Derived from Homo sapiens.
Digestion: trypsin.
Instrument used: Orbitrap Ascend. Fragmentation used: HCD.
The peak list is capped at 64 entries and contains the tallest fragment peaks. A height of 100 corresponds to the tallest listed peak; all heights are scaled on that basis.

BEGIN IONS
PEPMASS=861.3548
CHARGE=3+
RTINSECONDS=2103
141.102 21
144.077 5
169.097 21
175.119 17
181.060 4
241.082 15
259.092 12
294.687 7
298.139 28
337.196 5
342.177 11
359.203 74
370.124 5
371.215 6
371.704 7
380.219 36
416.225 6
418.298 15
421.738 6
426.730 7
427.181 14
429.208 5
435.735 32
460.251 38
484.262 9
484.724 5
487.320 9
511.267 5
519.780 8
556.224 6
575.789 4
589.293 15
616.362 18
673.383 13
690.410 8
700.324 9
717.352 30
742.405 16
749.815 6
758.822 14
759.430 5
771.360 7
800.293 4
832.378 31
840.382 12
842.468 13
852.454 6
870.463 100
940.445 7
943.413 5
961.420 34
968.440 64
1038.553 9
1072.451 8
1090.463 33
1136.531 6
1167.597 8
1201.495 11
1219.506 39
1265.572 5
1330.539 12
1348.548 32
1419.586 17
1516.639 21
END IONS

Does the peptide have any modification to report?
Yes. On the peptide: a TMTpro tag on the N-terminus, phosphorylation on S2 and phosphorylation on S5.

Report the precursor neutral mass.
2581.043 Da, the result of (m/z minus 1.00728) times 3.

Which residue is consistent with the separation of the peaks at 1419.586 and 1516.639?
The spacing of 97.053 matches proline (P), whose residue mass is 97.053.

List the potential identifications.
[+304.2071]-LS[+79.9663]EGS[+79.9663]QPAEEEEDQETPSR
Posterior probability: 99%

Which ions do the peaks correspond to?
ion	m/z
int PA-28	141.10
int PA	169.10
y(1)	175.12
int EE-18	241.08
int EE	259.09
int PAE	298.14
y(3)-17	342.18
y(3)	359.20
b(1)	418.30
int PAEE	427.18
y(4)	460.25
b(2)-98	487.32
int PAEEE	556.22
y(5)	589.29
b(3)-98	616.36
b(4)-98	673.38
y(6)-17	700.32
y(6)	717.35
y(13)-18(2+)	749.82
y(13)(2+)	758.82
b(4)	771.36
y(7)	832.38
b(5)-98	840.38
y(8)-18	943.41
y(8)	961.42
b(6)-98	968.44
y(9)-18	1072.45
y(9)	1090.46
b(8)-98	1136.53
y(10)-18	1201.50
y(10)	1219.51
b(9)-98	1265.57
y(11)-18	1330.54
y(11)	1348.55
y(12)	1419.59
y(13)	1516.64

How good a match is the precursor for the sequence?
m/z (calc) = 861.3550; error = -0.2 ppm.

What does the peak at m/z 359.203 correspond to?
m/z 359.203 is due to y(3), that is, the last 3 residues (PSR), charge 1+.

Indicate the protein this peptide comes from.
Apoptotic chromatin condensation inducer in the nucleus (ACIN1, Q9UKV3), residues 239 to 257.

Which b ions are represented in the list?
b1 and b4.